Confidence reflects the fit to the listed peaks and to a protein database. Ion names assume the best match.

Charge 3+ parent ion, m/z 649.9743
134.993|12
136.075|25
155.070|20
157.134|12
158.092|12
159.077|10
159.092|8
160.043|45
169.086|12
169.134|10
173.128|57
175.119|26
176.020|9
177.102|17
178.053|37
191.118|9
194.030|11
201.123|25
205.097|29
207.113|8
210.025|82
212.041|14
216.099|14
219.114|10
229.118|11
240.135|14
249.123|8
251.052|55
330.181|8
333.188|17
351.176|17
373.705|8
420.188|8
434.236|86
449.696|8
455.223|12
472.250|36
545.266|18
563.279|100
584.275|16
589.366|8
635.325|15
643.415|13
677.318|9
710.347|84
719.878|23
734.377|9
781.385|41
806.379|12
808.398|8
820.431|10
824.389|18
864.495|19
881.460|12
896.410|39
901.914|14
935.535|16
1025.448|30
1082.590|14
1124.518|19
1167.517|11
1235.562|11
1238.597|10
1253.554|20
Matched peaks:
175.12 → y1+ +R
333.19 → y3+ +SA
434.24 → y4+ +T
563.28 → y5+ +E
710.35 → y6+ +F
781.39 → y7+ +A
896.41 → y8+ +D
1025.45 → y9+ +E
1124.52 → y10+ +V
1253.55 → y11+ +E
205.10 → b2+ +FG
824.39 → b7+
1167.52 → b10+ +VED
584.28 → b10++
158.09 → y1-NH3+
545.27 → y5-H2O+
1235.56 → y11-H2O+
806.38 → b7-H2O+
177.10 → a2+
159.08 → internal-SA
191.12 → internal-AF-CO
201.12 → internal-EV-CO
216.10 → internal-SQ
219.11 → internal-AF
229.12 → internal-EV
420.19 → internal-GFSQ
Putative peptide: FGFSQKEVEDAFETSAR (confident)
Mods: none
Molecular formula: C86H126N22O30
Theoretical neutral mass: 1946.9010 Da
Intensity explained: 49%
Bond coverage: 11 of 16
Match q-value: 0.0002
From protein: Sorbitol dehydrogenase (SDH, Q9FJ95)
Location: 337-353
Neutral mass: 1946.901 Da
Order not fixed by the main ion series: F1-G2, F3-K6, S15-A16

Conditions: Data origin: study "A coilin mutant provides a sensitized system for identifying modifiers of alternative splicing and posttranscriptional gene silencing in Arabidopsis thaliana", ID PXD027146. Sample origin: Arabidopsis thaliana. Experimental condition: strain: Col-0; material: seedlings; time: 2 weeks old. Enzymatic digestion was performed using trypsin. Spectra were recorded on Q Exactive using HCD fragmentation.